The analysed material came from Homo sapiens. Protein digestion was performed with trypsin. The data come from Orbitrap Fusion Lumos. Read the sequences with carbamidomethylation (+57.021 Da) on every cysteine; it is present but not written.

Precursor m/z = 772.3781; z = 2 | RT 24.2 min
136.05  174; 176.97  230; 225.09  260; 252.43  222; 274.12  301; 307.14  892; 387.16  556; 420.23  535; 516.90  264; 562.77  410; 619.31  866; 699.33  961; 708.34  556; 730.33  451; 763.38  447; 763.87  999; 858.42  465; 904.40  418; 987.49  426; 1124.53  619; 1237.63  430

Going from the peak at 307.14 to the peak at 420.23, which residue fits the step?
That is a gap of 113.09, so it matches leucine or isoleucine (L/I) (residue mass 113.08).

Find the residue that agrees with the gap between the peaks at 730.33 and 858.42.
Between the peaks lies a gap of 128.09, matching lysine (K), for which the residue mass is 128.09.

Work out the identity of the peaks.
y2 +CK = 307.14, y3 +L = 420.23, b3 +RDD = 387.16, b6 +ETI = 730.33, b7 +K = 858.42, b9 +EH = 1124.53, b9 2+ = 562.77, b10 +L = 1237.63, b10 2+ = 619.31, b11 2+ +C = 699.33, prec-H2O 2+ = 763.38, prec-NH3 2+ = 763.87

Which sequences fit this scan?
1) RDDETIKEHLCK	almost certain, 99%

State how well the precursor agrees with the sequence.
Taking 772.3803 as the calculated m/z, the error equals -2.8 ppm.

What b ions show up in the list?
b3, b6, b7, b9, b10 and b11.